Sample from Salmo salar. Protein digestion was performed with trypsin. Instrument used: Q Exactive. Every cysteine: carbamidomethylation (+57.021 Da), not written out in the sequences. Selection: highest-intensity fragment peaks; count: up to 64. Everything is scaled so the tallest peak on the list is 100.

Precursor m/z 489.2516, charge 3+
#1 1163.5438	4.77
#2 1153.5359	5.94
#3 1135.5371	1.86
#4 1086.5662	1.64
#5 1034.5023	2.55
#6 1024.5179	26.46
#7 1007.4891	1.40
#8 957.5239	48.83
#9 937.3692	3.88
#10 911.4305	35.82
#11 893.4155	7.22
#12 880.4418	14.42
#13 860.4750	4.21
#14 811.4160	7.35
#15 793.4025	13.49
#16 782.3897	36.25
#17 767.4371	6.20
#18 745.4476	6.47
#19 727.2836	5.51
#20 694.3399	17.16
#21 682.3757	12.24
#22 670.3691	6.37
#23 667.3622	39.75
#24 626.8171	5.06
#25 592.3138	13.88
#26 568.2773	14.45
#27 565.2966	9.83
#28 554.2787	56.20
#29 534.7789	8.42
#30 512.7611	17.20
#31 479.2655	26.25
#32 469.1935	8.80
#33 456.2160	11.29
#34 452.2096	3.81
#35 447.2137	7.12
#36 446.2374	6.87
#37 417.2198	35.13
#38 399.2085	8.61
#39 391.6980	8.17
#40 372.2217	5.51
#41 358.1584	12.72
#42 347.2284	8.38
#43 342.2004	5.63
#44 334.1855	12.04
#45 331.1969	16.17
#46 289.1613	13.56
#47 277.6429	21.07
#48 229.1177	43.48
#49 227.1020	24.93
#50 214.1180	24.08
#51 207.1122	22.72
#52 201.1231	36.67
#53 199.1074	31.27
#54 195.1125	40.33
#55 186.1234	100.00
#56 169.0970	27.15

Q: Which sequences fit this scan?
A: NVVELEDIHQNR (99%)

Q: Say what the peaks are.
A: 289.1613 [y2]; 417.2198 [y3]; 554.2787 [y4]; 277.6429 [y4²⁺]; 667.3622 [y5]; 334.1855 [y5²⁺]; 782.3897 [y6]; 391.6980 [y6²⁺]; 911.4305 [y7]; 456.2160 [y7²⁺]; 1024.5179 [y8]; 512.7611 [y8²⁺]; 626.8171 [y10²⁺]; 214.1180 [b2]; 399.2085 [y3-H2O]; 893.4155 [y7-H2O]; 447.2137 [y7-H2O²⁺]; 1007.4891 [y8-NH3]; 1135.5371 [y9-H2O]; 568.2773 [y9-H2O²⁺]; 186.1234 [a2]; 201.1231 [int. VE-CO]; 229.1177 [int. VE]; 342.2004 [int. VEL]; 358.1584 [int. LED]

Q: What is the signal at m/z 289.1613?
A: Peak m/z 289.1613 -> y2: the last 2 residues (NR), charge 1+.

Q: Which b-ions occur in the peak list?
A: b2.

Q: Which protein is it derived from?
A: Alpha-2-macroglobulin (LOC106612537, A0ABM3FAY5), residues 161 to 172; number of other genes with the same peptide: 1.

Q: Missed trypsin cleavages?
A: No.